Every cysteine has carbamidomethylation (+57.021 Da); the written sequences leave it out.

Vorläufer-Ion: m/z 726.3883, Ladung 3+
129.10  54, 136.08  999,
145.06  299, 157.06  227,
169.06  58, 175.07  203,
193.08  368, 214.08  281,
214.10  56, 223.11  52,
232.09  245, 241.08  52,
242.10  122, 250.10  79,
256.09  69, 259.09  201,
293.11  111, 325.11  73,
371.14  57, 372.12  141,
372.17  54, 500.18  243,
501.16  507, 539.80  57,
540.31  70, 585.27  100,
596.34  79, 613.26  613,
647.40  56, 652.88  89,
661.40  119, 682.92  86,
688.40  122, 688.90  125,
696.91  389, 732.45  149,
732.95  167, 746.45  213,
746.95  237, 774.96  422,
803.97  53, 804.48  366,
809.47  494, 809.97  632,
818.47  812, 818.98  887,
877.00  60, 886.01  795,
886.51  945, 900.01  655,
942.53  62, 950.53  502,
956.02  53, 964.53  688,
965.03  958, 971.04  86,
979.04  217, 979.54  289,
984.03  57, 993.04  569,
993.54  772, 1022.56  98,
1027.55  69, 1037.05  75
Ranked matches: {"GLHFTRRNLLLAVGSYEGSS": "90%"}
PTMs: none
Molecular formula: C96H153N29O29
Calculated monoisotopic mass: 2176.1389 Da
Matched intensity: 60%
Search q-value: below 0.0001
From protein: Transcription initiation factor TFIID subunit 5 (LOC113506436, A0A7E5WY38)
Position in protein: 633-652
Species: Trichoplusia ni
Precursor neutral mass: 2176.143 Da
Assigned peaks: immonium Y at 136.08; GS internal at 145.06; y_2-H2O at 175.07; y_2 at 193.08; y_3-H2O at 232.09; y_3 at 250.10; YE internal at 293.11; b_9-NH3²⁺ at 539.80; b_10-NH3²⁺ at 596.34; b_11-NH3²⁺ at 652.88; b_11²⁺ at 661.40; b_12-NH3²⁺ at 688.40; b_12-NH3²⁺+i at 688.90; b_12²⁺ at 696.91; b_13²⁺ at 746.45; b_13²⁺+i at 746.95; b_14²⁺ at 774.96; b_15-H2O²⁺ at 809.47; b_15-H2O²⁺+i at 809.97; b_15²⁺ at 818.47; b_15²⁺+i at 818.98; b_16²⁺ at 900.01; b_17²⁺ at 964.53; b_17²⁺+i at 965.03; b_18-H2O²⁺ at 984.03; b_18²⁺ at 993.04; b_18²⁺+i at 993.54; b_19-H2O²⁺ at 1027.55

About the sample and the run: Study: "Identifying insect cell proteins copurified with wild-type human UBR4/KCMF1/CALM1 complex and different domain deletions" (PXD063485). The analysed material came from Trichoplusia ni. Recorded for this sample: strain: High Five cells; material: purified recombinant human UBR4/KCMF1/CALM1 complex with copurified insect proteins; extract: HisTrap affinity and size-exclusion purification. The proteins had been digested by trypsin. Fragment spectra were generated by HCD and measured on Orbitrap Exploris 480.